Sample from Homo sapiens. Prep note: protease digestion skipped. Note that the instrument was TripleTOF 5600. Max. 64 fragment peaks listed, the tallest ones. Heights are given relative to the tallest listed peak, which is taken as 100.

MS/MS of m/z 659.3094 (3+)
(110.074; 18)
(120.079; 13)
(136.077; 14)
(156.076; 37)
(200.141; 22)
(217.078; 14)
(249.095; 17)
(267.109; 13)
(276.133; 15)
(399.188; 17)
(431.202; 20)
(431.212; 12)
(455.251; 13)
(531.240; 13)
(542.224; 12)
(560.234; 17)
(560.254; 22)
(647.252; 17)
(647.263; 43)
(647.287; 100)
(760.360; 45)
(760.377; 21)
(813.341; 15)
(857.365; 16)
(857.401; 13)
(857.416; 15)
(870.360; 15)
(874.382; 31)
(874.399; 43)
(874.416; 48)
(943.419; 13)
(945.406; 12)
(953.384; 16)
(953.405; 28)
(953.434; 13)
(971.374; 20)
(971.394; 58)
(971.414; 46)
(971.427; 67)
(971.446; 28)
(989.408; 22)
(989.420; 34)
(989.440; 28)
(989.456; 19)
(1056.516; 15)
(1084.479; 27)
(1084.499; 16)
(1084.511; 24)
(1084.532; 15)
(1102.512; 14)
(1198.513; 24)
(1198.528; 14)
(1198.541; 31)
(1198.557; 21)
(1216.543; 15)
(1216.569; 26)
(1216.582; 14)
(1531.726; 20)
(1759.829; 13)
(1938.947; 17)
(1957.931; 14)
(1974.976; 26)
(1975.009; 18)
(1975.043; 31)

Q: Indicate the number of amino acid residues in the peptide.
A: It contains 17 residues.

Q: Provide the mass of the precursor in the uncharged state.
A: By the relation M = (m/z − 1.00728) × 3, M is 1974.906 Da.

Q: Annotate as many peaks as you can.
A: 647.287 (y5); 971.414 (b9-H2O); 760.360 (y6); 874.399 (y7); 156.076 (y1); 989.420 (b9); 560.254 (y4); 1531.726 (y13); 431.202 (y3); 110.074 (immonium H); 1084.499 (b10-H2O); 857.365 (y7-NH3); 870.360 (b8-H2O); 1216.543 (b11); 813.341 (b7-H2O); 1198.528 (b11-H2O); 1102.512 (b10); 217.078 (b2); 1759.829 (y15); 120.079 (immonium F); 267.109 (y2-NH3)

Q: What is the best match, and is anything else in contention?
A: ESDIDRDGTINLSEFQH
ID confidence: 90%
Close rivals: none

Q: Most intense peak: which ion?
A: Ion: y5. m/z: 647.287. Corresponds to the last 5 residues (SEFQH), charge 1+.

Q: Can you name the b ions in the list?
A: b2, b9, b10 and b11.

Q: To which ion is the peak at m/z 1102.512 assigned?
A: m/z 1102.512 is due to b10, that is, the first 10 residues (ESDIDRDGTI), charge 1+.

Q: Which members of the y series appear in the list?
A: y1, y3, y4, y5, y6, y7, y13 and y15.